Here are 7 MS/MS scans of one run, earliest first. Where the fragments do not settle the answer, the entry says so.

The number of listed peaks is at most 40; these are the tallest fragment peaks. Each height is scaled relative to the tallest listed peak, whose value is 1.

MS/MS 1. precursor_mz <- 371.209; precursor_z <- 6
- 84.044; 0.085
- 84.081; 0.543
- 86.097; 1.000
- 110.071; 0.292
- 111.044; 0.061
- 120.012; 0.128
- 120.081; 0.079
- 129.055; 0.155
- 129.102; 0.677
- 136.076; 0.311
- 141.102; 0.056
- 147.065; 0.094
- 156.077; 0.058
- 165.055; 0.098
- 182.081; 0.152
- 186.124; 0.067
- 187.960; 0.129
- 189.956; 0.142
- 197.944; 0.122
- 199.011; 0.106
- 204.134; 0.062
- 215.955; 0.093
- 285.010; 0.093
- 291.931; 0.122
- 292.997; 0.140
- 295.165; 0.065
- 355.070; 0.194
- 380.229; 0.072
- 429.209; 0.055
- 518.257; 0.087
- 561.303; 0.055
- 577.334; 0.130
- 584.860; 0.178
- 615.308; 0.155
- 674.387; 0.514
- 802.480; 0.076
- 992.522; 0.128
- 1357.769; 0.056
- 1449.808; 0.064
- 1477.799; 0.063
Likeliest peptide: IQRTPKIQVYSRHPAENGK, uncertain, 60%
Observed mass: 2221.210 Da
Marked peaks:
- 84.044; 0.085 <immonium E-H2O>
- 84.081; 0.543 <immonium K-NH3>
- 86.097; 1.000 <immonium L/I>
- 110.071; 0.292 <immonium H>
- 111.044; 0.061 <none>
- 120.012; 0.128 <none>
- 120.081; 0.079 <none>
- 129.055; 0.155 <none>
- 129.102; 0.677 <y1-H2O>
- 136.076; 0.311 <immonium Y>
- 141.102; 0.056 <none>
- 147.065; 0.094 <none>
- 156.077; 0.058 <none>
- 165.055; 0.098 <none>
- 182.081; 0.152 <none>
- 186.124; 0.067 <y2-H2O>
- 187.960; 0.129 <none>
- 189.956; 0.142 <none>
- 197.944; 0.122 <none>
- 199.011; 0.106 <none>
- 204.134; 0.062 <y2>
- 215.955; 0.093 <none>
- 285.010; 0.093 <none>
- 291.931; 0.122 <none>
- 292.997; 0.140 <none>
- 295.165; 0.065 <none>
- 355.070; 0.194 <none>
- 380.229; 0.072 <none>
- 429.209; 0.055 <y4-H2O>
- 518.257; 0.087 <y5>
- 561.303; 0.055 <none>
- 577.334; 0.130 <none>
- 584.860; 0.178 <none>
- 615.308; 0.155 <y6>
- 674.387; 0.514 <none>
- 802.480; 0.076 <none>
- 992.522; 0.128 <none>
- 1357.769; 0.056 <none>
- 1449.808; 0.064 <none>
- 1477.799; 0.063 <none>

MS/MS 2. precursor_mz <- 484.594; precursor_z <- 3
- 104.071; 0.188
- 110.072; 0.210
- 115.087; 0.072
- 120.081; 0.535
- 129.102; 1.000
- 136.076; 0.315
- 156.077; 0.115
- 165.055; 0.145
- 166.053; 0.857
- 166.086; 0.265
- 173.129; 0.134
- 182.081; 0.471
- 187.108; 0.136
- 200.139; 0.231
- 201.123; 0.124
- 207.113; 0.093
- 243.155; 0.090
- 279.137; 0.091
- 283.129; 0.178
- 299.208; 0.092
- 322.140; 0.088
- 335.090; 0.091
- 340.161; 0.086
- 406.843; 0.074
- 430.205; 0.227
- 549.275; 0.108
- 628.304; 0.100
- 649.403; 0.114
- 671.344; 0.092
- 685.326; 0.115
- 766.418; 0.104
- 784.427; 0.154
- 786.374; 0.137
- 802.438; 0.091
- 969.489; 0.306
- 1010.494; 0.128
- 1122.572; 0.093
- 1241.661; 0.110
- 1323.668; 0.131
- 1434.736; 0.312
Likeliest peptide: KAKNPQEQKSFF, probable, 90%
Modifications: none | Calculated mass: 1450.7569 Da | Matched intensity: 17% | Observed mass: 1450.760 Da | Residues whose order the peaks leave open: K3-N4, P5-F11
Marked peaks:
- 104.071; 0.188 <none>
- 110.072; 0.210 <none>
- 115.087; 0.072 <none>
- 120.081; 0.535 <immonium F>
- 129.102; 1.000 <none>
- 136.076; 0.315 <none>
- 156.077; 0.115 <none>
- 165.055; 0.145 <none>
- 166.053; 0.857 <none>
- 166.086; 0.265 <y1>
- 173.129; 0.134 <none>
- 182.081; 0.471 <none>
- 187.108; 0.136 <none>
- 200.139; 0.231 <b2>
- 201.123; 0.124 <none>
- 207.113; 0.093 <none>
- 243.155; 0.090 <none>
- 279.137; 0.091 <none>
- 283.129; 0.178 <none>
- 299.208; 0.092 <none>
- 322.140; 0.088 <none>
- 335.090; 0.091 <none>
- 340.161; 0.086 <none>
- 406.843; 0.074 <none>
- 430.205; 0.227 <none>
- 549.275; 0.108 <none>
- 628.304; 0.100 <none>
- 649.403; 0.114 <none>
- 671.344; 0.092 <none>
- 685.326; 0.115 <none>
- 766.418; 0.104 <none>
- 784.427; 0.154 <none>
- 786.374; 0.137 <none>
- 802.438; 0.091 <none>
- 969.489; 0.306 <none>
- 1010.494; 0.128 <y8>
- 1122.572; 0.093 <b10-NH3>
- 1241.661; 0.110 <none>
- 1323.668; 0.131 <y11>
- 1434.736; 0.312 <none>

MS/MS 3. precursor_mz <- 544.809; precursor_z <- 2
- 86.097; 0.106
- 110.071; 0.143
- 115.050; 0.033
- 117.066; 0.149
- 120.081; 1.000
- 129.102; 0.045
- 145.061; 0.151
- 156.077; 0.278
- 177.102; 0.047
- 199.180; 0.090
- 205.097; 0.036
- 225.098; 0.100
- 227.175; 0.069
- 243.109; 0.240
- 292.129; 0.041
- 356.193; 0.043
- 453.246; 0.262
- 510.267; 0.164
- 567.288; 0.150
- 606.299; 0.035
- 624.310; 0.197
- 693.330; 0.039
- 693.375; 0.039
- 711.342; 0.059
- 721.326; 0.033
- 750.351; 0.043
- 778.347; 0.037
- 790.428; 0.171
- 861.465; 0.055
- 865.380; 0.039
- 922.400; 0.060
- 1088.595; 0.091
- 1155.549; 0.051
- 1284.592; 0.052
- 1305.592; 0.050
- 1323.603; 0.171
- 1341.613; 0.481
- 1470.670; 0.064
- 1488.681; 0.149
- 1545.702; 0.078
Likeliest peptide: LSKLIHQSY, uncertain, 50%
Observed mass: 1087.603 Da
Marked peaks:
- 86.097; 0.106 <immonium L/I>
- 110.071; 0.143 <immonium H>
- 115.050; 0.033 <none>
- 117.066; 0.149 <none>
- 120.081; 1.000 <none>
- 129.102; 0.045 <none>
- 145.061; 0.151 <none>
- 156.077; 0.278 <none>
- 177.102; 0.047 <none>
- 199.180; 0.090 <none>
- 205.097; 0.036 <none>
- 225.098; 0.100 <none>
- 227.175; 0.069 <none>
- 243.109; 0.240 <none>
- 292.129; 0.041 <none>
- 356.193; 0.043 <none>
- 453.246; 0.262 <none>
- 510.267; 0.164 <none>
- 567.288; 0.150 <none>
- 606.299; 0.035 <none>
- 624.310; 0.197 <none>
- 693.330; 0.039 <none>
- 693.375; 0.039 <none>
- 711.342; 0.059 <none>
- 721.326; 0.033 <none>
- 750.351; 0.043 <none>
- 778.347; 0.037 <none>
- 790.428; 0.171 <none>
- 861.465; 0.055 <none>
- 865.380; 0.039 <none>
- 922.400; 0.060 <none>
- 1088.595; 0.091 <none>
- 1155.549; 0.051 <none>
- 1284.592; 0.052 <none>
- 1305.592; 0.050 <none>
- 1323.603; 0.171 <none>
- 1341.613; 0.481 <none>
- 1470.670; 0.064 <none>
- 1488.681; 0.149 <none>
- 1545.702; 0.078 <none>

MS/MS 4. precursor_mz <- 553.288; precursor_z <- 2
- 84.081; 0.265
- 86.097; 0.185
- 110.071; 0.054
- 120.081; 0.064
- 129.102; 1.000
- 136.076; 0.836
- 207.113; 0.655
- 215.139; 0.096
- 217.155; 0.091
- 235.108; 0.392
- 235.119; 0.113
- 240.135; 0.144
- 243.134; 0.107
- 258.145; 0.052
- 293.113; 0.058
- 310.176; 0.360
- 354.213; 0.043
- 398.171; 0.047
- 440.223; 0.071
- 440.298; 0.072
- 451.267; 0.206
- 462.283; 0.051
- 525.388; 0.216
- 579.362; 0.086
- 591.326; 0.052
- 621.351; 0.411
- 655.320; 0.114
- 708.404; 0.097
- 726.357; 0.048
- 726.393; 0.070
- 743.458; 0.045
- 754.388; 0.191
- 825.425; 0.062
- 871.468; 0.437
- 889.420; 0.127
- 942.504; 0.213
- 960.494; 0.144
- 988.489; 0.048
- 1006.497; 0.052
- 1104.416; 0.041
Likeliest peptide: YAYEKPHVV, secure, 99%
Modifications: none | Calculated mass: 1104.5604 Da | Matched intensity: 56% | Observed mass: 1104.561 Da | Residues whose order the peaks leave open: none
Marked peaks:
- 84.081; 0.265 <immonium K-NH3>
- 86.097; 0.185 <none>
- 110.071; 0.054 <immonium H>
- 120.081; 0.064 <none>
- 129.102; 1.000 <none>
- 136.076; 0.836 <immonium Y>
- 207.113; 0.655 <a2>
- 215.139; 0.096 <none>
- 217.155; 0.091 <y2>
- 235.108; 0.392 <b2>
- 235.119; 0.113 <PH internal>
- 240.135; 0.144 <EK-H2O internal>
- 243.134; 0.107 <none>
- 258.145; 0.052 <EK internal>
- 293.113; 0.058 <YE internal>
- 310.176; 0.360 <none>
- 354.213; 0.043 <y3>
- 398.171; 0.047 <b3>
- 440.223; 0.071 <none>
- 440.298; 0.072 <none>
- 451.267; 0.206 <y4>
- 462.283; 0.051 <KPHV internal>
- 525.388; 0.216 <none>
- 579.362; 0.086 <y5>
- 591.326; 0.052 <none>
- 621.351; 0.411 <none>
- 655.320; 0.114 <none>
- 708.404; 0.097 <y6>
- 726.357; 0.048 <none>
- 726.393; 0.070 <none>
- 743.458; 0.045 <none>
- 754.388; 0.191 <none>
- 825.425; 0.062 <none>
- 871.468; 0.437 <y7>
- 889.420; 0.127 <b7>
- 942.504; 0.213 <y8>
- 960.494; 0.144 <a8>
- 988.489; 0.048 <b8>
- 1006.497; 0.052 <none>
- 1104.416; 0.041 <none>

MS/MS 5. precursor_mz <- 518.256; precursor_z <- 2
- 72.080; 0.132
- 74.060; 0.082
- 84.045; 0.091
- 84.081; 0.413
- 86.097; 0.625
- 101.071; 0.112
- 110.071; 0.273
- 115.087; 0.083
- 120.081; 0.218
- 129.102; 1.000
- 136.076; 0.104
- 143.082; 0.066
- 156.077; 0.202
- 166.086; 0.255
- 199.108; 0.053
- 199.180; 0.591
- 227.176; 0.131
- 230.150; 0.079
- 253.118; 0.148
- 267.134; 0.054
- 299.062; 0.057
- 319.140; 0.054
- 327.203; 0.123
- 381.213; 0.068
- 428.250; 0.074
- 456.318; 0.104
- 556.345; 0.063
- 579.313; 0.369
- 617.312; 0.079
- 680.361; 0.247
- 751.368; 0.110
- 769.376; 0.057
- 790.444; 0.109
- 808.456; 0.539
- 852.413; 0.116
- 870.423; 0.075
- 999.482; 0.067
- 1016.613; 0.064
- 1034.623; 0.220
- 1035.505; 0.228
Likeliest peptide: HLRGMSSTF, probable, 90%
Modifications: none | Calculated mass: 1034.4967 Da | Matched intensity: 28% | Observed mass: 1034.497 Da | Residues whose order the peaks leave open: H1-S7
Marked peaks:
- 72.080; 0.132 <none>
- 74.060; 0.082 <immonium T>
- 84.045; 0.091 <none>
- 84.081; 0.413 <none>
- 86.097; 0.625 <immonium L/I>
- 101.071; 0.112 <none>
- 110.071; 0.273 <immonium H>
- 115.087; 0.083 <none>
- 120.081; 0.218 <immonium F>
- 129.102; 1.000 <none>
- 136.076; 0.104 <none>
- 143.082; 0.066 <none>
- 156.077; 0.202 <none>
- 166.086; 0.255 <y1>
- 199.108; 0.053 <none>
- 199.180; 0.591 <none>
- 227.176; 0.131 <none>
- 230.150; 0.079 <none>
- 253.118; 0.148 <none>
- 267.134; 0.054 <y2>
- 299.062; 0.057 <none>
- 319.140; 0.054 <none>
- 327.203; 0.123 <none>
- 381.213; 0.068 <none>
- 428.250; 0.074 <none>
- 456.318; 0.104 <none>
- 556.345; 0.063 <none>
- 579.313; 0.369 <none>
- 617.312; 0.079 <none>
- 680.361; 0.247 <none>
- 751.368; 0.110 <b7-H2O>
- 769.376; 0.057 <b7>
- 790.444; 0.109 <none>
- 808.456; 0.539 <none>
- 852.413; 0.116 <b8-H2O>
- 870.423; 0.075 <b8>
- 999.482; 0.067 <none>
- 1016.613; 0.064 <none>
- 1034.623; 0.220 <none>
- 1035.505; 0.228 <prec>
Likely interfering peptide: LIKTPTKSF (2+), giving b2 227.176, y2 253.118, y3 381.213, b4 456.318, y5 579.313, y6 680.361, y7 808.456

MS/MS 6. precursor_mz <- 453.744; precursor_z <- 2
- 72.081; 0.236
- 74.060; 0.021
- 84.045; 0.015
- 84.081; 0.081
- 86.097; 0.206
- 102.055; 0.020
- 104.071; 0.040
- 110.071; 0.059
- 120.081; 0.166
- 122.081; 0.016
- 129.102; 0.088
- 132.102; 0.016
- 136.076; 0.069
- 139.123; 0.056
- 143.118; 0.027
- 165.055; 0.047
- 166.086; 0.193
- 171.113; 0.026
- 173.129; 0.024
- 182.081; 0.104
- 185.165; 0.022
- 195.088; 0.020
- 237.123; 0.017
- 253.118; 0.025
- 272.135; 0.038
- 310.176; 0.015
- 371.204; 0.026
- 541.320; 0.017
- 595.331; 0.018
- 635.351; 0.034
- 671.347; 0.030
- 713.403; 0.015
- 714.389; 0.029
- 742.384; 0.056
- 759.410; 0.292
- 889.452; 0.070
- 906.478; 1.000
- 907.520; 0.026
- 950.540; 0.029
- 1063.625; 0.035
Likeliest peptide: SIREAGGAF-[Amidated], uncertain, 55%
Observed mass: 905.473 Da
Marked peaks:
- 72.081; 0.236 <none>
- 74.060; 0.021 <none>
- 84.045; 0.015 <immonium E-H2O>
- 84.081; 0.081 <none>
- 86.097; 0.206 <immonium L/I>
- 102.055; 0.020 <immonium E>
- 104.071; 0.040 <none>
- 110.071; 0.059 <none>
- 120.081; 0.166 <immonium F>
- 122.081; 0.016 <none>
- 129.102; 0.088 <none>
- 132.102; 0.016 <none>
- 136.076; 0.069 <none>
- 139.123; 0.056 <none>
- 143.118; 0.027 <none>
- 165.055; 0.047 <none>
- 166.086; 0.193 <none>
- 171.113; 0.026 <none>
- 173.129; 0.024 <a2>
- 182.081; 0.104 <none>
- 185.165; 0.022 <none>
- 195.088; 0.020 <none>
- 237.123; 0.017 <none>
- 253.118; 0.025 <none>
- 272.135; 0.038 <none>
- 310.176; 0.015 <none>
- 371.204; 0.026 <none>
- 541.320; 0.017 <none>
- 595.331; 0.018 <none>
- 635.351; 0.034 <none>
- 671.347; 0.030 <b7>
- 713.403; 0.015 <none>
- 714.389; 0.029 <a8>
- 742.384; 0.056 <b8>
- 759.410; 0.292 <none>
- 889.452; 0.070 <none>
- 906.478; 1.000 <prec>
- 907.520; 0.026 <none>
- 950.540; 0.029 <none>
- 1063.625; 0.035 <none>

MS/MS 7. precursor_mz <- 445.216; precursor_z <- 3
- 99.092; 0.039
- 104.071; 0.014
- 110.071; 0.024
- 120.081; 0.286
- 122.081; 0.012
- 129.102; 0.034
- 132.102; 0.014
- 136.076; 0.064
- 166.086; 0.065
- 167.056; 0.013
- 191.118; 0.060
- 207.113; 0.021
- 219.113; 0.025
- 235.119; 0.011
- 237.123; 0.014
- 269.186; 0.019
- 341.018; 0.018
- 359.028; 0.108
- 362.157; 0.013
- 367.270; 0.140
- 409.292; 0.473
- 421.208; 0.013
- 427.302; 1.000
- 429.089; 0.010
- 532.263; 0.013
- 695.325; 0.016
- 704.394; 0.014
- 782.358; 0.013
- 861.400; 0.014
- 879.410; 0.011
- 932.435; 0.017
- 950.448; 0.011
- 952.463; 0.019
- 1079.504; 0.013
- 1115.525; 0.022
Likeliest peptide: FAYGISHHPSAF, secure, 99%
Modifications: none | Calculated mass: 1332.6251 Da | Matched intensity: 24% | Observed mass: 1332.626 Da | Residues whose order the peaks leave open: F1-A2, G4-I5, P9-S10
Marked peaks:
- 99.092; 0.039 <none>
- 104.071; 0.014 <none>
- 110.071; 0.024 <immonium H>
- 120.081; 0.286 <immonium F>
- 122.081; 0.012 <none>
- 129.102; 0.034 <none>
- 132.102; 0.014 <none>
- 136.076; 0.064 <immonium Y>
- 166.086; 0.065 <y1>
- 167.056; 0.013 <none>
- 191.118; 0.060 <a2>
- 207.113; 0.021 <none>
- 219.113; 0.025 <b2>
- 235.119; 0.011 <none>
- 237.123; 0.014 <y2>
- 269.186; 0.019 <none>
- 341.018; 0.018 <none>
- 359.028; 0.108 <none>
- 362.157; 0.013 <SHH internal>
- 367.270; 0.140 <none>
- 409.292; 0.473 <none>
- 421.208; 0.013 <y4>
- 427.302; 1.000 <none>
- 429.089; 0.010 <none>
- 532.263; 0.013 <none>
- 695.325; 0.016 <y6>
- 704.394; 0.014 <none>
- 782.358; 0.013 <y7>
- 861.400; 0.014 <none>
- 879.410; 0.011 <none>
- 932.435; 0.017 <none>
- 950.448; 0.011 <none>
- 952.463; 0.019 <y9>
- 1079.504; 0.013 <b10-H2O>
- 1115.525; 0.022 <y10>

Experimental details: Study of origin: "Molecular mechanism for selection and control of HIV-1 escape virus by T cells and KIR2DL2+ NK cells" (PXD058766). The study covers Homo sapiens and Human immunodeficiency virus 1. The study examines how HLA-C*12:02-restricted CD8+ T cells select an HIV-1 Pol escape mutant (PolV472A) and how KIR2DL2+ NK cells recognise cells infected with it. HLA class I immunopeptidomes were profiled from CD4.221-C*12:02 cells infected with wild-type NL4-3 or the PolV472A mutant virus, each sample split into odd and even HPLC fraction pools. Experimental condition: strain: CD4.221-C*12:02; material: B lymphoblastoid cells; treatment: HIV-1 NL4-3 PolV472A infection; genotype: virus Pol V472A mutant; time: 3 days post infection; extract: HLA class I peptides (W6/32 immunoprecipitation); fraction: odd fraction pool. Was there a digestion step? No, the peptides were measured without protease treatment. Instrument | Q Exactive HF.